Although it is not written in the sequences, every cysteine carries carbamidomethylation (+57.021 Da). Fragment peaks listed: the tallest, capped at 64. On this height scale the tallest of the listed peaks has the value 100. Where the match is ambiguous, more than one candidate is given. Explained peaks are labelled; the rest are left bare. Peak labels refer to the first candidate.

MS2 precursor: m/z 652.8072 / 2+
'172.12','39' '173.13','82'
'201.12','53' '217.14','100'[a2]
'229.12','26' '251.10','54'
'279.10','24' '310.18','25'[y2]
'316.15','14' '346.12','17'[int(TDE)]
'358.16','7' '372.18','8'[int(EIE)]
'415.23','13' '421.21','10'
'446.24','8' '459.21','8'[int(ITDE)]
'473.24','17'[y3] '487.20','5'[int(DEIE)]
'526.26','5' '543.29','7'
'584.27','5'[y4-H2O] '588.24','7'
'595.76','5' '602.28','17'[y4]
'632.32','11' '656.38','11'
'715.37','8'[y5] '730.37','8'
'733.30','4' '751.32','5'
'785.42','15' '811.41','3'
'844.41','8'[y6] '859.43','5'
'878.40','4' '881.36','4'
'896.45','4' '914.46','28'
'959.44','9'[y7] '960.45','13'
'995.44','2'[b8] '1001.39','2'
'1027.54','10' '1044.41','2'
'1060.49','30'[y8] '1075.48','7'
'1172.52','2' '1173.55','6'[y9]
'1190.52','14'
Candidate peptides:
#1 MITDEIEYYK (prob. 99%)
Mods: none | Formula: C59H89N11O20S | Calculated mass: 1303.6006 Da | Explained intensity: 34% | Backbone bonds with an ion: 8 of 9 | Organism: Salmo salar | Residues the ladder does not order: Y9-K10

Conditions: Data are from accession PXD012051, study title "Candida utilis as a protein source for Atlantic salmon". Organism of origin: Salmo salar. Sample conditions: material: blood plasma. The proteins underwent trypsin digestion. The measurements were made on Q Exactive.